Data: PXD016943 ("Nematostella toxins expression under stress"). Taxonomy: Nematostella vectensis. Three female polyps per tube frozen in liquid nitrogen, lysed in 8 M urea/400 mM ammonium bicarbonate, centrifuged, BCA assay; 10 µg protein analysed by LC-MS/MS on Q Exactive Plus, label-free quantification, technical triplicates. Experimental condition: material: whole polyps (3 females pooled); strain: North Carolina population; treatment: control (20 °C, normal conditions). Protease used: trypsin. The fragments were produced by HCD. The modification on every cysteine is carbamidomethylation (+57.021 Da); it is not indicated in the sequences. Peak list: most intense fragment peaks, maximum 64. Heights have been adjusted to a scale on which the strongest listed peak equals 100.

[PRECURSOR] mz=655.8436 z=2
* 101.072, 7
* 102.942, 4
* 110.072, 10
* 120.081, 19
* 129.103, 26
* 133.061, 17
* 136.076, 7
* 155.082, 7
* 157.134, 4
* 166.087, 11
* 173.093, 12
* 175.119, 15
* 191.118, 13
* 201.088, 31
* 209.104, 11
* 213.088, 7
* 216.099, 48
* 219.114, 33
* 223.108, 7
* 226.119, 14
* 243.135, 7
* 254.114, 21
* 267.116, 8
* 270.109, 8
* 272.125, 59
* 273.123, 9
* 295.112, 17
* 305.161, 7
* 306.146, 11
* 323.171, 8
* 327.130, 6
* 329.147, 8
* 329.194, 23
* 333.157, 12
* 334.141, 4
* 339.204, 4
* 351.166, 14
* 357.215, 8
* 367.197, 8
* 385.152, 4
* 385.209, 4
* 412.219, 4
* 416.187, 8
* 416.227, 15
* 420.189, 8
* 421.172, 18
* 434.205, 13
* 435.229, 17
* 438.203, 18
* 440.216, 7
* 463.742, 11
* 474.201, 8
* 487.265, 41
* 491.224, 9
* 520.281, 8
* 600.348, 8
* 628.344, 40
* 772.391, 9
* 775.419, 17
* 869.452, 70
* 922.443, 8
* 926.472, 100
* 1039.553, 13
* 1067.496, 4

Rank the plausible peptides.
EAALGPDGIASPGR
Conf.: 0.99

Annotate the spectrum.
int(GP) 155.082
a2 173.093
y1 175.119
b2 201.088
int(PD) 213.088
b3-H2O 254.114
int(GPD) 270.109
b3 272.125
int(GPDG) 327.130
y3 329.194
int(ALGP) 339.204
a4 357.215
b4-H2O 367.197
b4 385.209
y4 416.227
y9++ 435.229
y10++ 463.742
y5 487.265
y11++ 520.281
y6 600.348
y8 772.391
y9 869.452
y10 926.472
y11 1039.553

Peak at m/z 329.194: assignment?
The ion y3 gives the peak at m/z 329.194; it corresponds to the last 3 residues (PGR), charge 1+.

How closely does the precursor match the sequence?
The m/z should be 655.8386 in theory, so the error is +7.6 ppm.

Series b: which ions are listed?
b2, b3 and b4.

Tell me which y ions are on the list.
y1, y3, y4, y5, y6, y8, y9, y10 and y11.